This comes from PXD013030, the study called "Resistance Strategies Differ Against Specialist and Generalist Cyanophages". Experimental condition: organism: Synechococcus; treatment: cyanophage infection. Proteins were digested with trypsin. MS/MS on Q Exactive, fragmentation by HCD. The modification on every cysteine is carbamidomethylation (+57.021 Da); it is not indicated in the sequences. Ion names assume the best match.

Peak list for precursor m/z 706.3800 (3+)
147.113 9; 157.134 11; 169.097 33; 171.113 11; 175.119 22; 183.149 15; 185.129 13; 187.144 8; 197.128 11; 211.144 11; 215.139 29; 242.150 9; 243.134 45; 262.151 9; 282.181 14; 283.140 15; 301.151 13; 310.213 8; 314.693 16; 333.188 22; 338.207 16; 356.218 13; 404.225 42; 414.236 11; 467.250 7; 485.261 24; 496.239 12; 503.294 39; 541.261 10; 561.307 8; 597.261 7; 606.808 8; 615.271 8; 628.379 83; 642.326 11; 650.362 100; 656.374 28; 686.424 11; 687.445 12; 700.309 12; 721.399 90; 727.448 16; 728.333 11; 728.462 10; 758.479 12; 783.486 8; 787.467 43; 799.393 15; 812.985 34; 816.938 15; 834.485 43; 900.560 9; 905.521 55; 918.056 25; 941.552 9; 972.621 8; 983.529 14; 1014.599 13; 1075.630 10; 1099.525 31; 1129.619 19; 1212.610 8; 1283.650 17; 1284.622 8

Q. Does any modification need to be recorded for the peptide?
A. No modifications to list.

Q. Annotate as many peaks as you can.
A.
- internal IA-CO, 157.134
- internal GI, 171.113
- y1, 175.119
- internal IA, 185.129
- a2, 215.139
- internal GIA, 242.150
- b2, 243.134
- y2, 262.151
- y3, 333.188
- b3-H2O, 338.207
- b3, 356.218
- y4, 404.225
- b4-H2O, 467.250
- b4, 485.261
- y5, 503.294
- y6, 650.362
- y7, 721.399
- y17(2+), 816.938
- y8, 834.485
- y9, 905.521
- y11, 1075.630
- b11, 1099.525
- b12, 1212.610
- b13, 1283.650

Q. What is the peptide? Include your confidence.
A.
* ELIEPTSGNTGIALAFVAASR - firm

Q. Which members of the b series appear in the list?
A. b2, b3, b4, b11, b12 and b13.

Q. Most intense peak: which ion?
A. Assignment for m/z 650.362: y6, i.e. the last 6 residues (FVAASR), charge 1+.

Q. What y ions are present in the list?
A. y1, y2, y3, y4, y5, y6, y7, y8, y9, y11 and y17.

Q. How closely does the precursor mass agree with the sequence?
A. Compared with the calculated m/z (706.3794), the error amounts to +0.8 ppm.